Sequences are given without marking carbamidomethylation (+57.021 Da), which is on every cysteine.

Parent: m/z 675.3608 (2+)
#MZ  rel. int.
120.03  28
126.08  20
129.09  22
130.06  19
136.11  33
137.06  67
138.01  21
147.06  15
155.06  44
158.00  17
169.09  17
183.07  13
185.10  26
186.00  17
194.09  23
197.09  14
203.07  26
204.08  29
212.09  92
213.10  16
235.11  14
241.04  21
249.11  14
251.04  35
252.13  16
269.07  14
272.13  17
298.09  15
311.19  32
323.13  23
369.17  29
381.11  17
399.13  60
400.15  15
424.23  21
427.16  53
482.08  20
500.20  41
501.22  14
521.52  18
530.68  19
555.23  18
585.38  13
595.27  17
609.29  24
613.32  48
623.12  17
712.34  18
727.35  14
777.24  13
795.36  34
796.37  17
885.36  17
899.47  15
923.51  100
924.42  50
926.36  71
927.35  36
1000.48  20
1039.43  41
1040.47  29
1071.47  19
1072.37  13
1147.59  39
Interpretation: ASMHPVTAMLVGK(+8.01), very high, 98%
Chemical formula: C52[13C]6H100N14[15N]2O16S2 | Theoretical neutral mass: 1348.7087 Da | Error: -1.2 ppm | Share of listed intensity explained: 51% | Bond coverage: 7 of 12 | Source protein: Leukotriene A-4 hydrolase (LTA4H, P09960) | Protein positions: 594-606 | Protein's organism: Homo sapiens | Precursor neutral mass: 1348.707 Da
Peaks accounted for:
137.06  y1-H2O
155.06  y1
194.09  y2-H2O
212.09  y2
272.13  b3-H2O
311.19  y3
399.13  a4
424.23  y4
427.16  b4
555.23  y5
595.27  a6
609.29  y6-NH3
623.12  b6
727.35  y7
777.24  b8-H2O
795.36  b8
796.37  b8 M+1
923.51  y9
924.42  y9 M+1
926.36  b9
927.35  b9 M+1
1039.43  b10
1040.47  b10 M+1

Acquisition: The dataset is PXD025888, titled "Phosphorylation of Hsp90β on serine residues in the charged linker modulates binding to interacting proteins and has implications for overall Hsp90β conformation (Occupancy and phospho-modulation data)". The sample was sourced from Homo sapiens. The experiment used Orbitrap Fusion as its mass spectrometer. Fragment m/z values are accurate only to about 0.5.